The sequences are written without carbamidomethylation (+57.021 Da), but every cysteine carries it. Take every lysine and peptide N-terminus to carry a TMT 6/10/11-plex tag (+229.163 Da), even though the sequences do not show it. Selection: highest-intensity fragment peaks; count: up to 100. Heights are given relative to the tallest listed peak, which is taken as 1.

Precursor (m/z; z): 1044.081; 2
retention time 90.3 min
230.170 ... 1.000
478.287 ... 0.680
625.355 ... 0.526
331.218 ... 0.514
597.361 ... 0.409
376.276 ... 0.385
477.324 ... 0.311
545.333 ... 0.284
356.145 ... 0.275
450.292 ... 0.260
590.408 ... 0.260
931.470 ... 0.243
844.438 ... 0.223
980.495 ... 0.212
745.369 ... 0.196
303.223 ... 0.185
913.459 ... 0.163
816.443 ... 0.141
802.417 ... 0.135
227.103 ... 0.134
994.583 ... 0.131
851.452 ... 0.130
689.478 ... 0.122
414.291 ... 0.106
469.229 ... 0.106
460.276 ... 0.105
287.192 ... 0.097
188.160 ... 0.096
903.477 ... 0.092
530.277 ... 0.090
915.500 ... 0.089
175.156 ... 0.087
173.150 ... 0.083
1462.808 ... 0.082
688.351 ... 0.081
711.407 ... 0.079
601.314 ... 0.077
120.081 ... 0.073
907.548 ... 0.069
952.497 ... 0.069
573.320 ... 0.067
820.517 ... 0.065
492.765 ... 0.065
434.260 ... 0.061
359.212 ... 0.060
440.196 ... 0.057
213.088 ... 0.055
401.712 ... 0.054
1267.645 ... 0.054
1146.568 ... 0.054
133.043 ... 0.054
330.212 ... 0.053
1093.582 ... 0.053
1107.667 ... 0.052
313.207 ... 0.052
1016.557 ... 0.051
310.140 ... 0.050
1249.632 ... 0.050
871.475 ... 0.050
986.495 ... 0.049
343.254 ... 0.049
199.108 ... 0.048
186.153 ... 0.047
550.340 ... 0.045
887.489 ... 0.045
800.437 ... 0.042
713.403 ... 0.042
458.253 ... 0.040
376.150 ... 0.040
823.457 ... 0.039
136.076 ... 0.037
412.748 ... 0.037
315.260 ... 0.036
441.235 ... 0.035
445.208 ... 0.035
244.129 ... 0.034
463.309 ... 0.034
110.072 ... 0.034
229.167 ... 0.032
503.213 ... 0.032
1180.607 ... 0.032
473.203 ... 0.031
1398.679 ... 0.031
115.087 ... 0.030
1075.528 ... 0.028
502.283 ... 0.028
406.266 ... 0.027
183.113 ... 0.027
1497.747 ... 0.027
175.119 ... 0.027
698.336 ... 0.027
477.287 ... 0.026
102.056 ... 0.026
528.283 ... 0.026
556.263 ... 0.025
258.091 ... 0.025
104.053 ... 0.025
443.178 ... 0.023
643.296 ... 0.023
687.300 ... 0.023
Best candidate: TFFPEEISSMVLTK (confidence 0.99)
Elemental formula: C91[13C]8H157N17[15N]2O27S; Calculated mass: 2086.1426 Da; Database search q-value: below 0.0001; Observed mass: 2086.147 Da; Stretches of unproven order: P4-E5
What each peak is: {"y1 +K": 376.276, "y2 +T": 477.324, "y3 +L": 590.408, "y4 +V": 689.478, "y5 +M": 820.517, "y6 +S": 907.548, "y7 +S": 994.583, "y8 +I": 1107.667, "y11 +PEE": 1462.808, "b1 +T": 331.218, "b2 +F": 478.287, "b3 +F": 625.355, "b5 +PE": 851.452, "b6 +E": 980.495, "b7 +I": 1093.582, "b8 +S": 1180.607, "b9 +S": 1267.645, "b10 +M": 1398.679, "b11 +V": 1497.747, "y8-H2O++": 545.333, "b2-H2O": 460.276, "b9-H2O": 1249.632, "a1": 303.223, "a2": 450.292, "a3": 597.361, "a5": 823.457, "a6": 952.497, "internal-PE-CO": 199.108, "internal-PE": 227.103, "internal-PEE": 356.145, "internal-PEEI": 469.229, "internal-FPEE": 503.213, "internal-PEEIS": 556.263, "internal-PEEISS": 643.296, "immonium E": 102.056, "immonium M": 104.053, "immonium F": 120.081, "whole tag": 230.170}

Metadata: The sample originates from Mus musculus. Sample conditions: material: skeletal muscle. The protease used was trypsin. Data acquired on Q Exactive HF.